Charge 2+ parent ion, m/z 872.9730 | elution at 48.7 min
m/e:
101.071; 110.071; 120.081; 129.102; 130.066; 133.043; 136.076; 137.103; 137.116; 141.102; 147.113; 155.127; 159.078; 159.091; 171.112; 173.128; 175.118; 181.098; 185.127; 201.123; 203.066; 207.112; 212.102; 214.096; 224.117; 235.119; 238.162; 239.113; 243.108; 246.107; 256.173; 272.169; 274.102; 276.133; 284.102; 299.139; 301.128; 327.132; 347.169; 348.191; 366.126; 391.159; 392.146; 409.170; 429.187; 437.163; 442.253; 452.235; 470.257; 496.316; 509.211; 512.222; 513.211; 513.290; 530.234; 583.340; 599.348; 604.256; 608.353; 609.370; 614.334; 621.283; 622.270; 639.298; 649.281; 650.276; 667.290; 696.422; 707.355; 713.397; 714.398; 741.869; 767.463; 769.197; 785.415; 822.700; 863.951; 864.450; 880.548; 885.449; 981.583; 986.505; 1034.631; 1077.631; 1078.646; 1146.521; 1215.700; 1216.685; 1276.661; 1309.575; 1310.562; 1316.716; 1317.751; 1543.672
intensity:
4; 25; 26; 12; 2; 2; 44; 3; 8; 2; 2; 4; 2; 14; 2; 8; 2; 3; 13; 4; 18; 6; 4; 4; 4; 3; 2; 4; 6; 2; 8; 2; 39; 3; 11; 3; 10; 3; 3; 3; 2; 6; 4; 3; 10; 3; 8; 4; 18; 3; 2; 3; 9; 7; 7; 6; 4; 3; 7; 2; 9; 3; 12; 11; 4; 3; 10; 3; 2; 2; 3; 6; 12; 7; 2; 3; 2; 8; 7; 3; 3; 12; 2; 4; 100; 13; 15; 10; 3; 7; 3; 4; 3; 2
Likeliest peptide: WNQTHPTIAILPTSR[Label:13C(6)15N(4)]
Probability correct: 0.99
Alternative assignments: -
Bonds covered: 11 of 14
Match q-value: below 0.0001
Taxon: Homo sapiens
Measured neutral mass: 1743.931 Da
Residues whose order the peaks leave open: W1-N2, P12-S14
Peak labels: Imm-Q 101.071 | Imm-H 110.071 | Imm-W 159.091 | y1 185.127 | internal HP 235.119 | internal TH 239.113 | internal NQ 243.108 | b2-NH3 284.102 | b2 301.128 | b3 429.187 | y4 470.257 | b4-H2O 512.222 | b4-NH3 513.211 | b4 530.234 | y5 583.340 | y11-H2O++ 599.348 | y11++ 608.353 | a5 639.298 | b5-H2O 649.281 | b5 667.290 | y6 696.422 | y13-NH3++ 714.398 | y7 767.463 | prec-H2O++ 863.951 | prec-NH3++ 864.450 | y8 880.548 | y9 981.583 | y10 1078.646 | y11 1215.700

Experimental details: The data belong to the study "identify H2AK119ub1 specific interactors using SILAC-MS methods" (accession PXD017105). Source organism: Homo sapiens. Recorded for this sample: strain: HEK293T; material: nuclear extract pull-down; extract: mononucleosome pull-down, in-gel digest; bait: H2AK119ub1 mononucleosome and unmodified H2A mononucleosome mixed. Digestion protease: trypsin. The peptide ions were fragmented by HCD; the mass spectrometer was Q Exactive.